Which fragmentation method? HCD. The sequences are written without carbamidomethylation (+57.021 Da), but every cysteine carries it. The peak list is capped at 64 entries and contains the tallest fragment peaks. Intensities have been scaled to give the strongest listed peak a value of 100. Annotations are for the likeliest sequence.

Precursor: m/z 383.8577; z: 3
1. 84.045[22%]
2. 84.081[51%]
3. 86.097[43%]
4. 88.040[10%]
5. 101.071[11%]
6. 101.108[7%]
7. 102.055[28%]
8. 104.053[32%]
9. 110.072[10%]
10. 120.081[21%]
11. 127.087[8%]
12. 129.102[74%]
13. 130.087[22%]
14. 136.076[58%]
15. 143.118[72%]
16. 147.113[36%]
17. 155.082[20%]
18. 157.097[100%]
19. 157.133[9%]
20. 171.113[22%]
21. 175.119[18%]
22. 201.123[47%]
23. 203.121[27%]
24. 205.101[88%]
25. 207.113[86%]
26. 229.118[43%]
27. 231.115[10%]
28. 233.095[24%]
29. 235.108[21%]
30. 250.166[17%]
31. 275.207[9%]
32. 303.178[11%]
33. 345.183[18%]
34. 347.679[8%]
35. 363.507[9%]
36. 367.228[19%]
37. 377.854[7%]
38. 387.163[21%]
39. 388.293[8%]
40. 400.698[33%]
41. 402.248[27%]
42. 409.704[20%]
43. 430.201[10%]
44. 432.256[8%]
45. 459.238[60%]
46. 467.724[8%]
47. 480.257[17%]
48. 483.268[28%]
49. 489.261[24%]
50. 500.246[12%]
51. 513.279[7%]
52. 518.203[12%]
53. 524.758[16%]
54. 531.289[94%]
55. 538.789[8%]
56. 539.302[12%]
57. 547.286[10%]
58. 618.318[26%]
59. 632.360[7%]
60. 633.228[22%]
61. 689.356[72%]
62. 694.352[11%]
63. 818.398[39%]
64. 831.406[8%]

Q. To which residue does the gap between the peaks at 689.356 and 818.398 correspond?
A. That is a gap of 129.042, so it matches glutamate (E) (residue mass 129.043).

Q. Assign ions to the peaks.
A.
mz,ion
205.101,a2
129.102,y1-H2O
689.356,y6
459.238,y8++
84.081,imm K-NH3
818.398,y7
147.113,y1
400.698,y7-H2O++
104.053,imm M
102.055,imm E
618.318,y5
233.095,b2
130.087,y1-NH3
84.045,imm E-H2O
409.704,y7++
345.183,y6++
524.758,y9++
88.040,imm D
547.286,y4
432.256,y3
101.108,imm K
377.854,p-H2O+++

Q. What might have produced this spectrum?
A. TMVEAADREK
Match probability: 99%

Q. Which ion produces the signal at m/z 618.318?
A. The peak at m/z 618.318 is y5: the last 5 residues (ADREK), charge 1+.

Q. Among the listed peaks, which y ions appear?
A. y1, y3, y4, y5, y6, y7, y8 and y9.

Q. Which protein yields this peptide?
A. CAP-Gly domain-containing linker protein 1 (CLIP1, P30622), residues 415 to 424.

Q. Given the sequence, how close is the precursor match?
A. Calculation gives m/z 383.8571, hence an error of +1.5 ppm.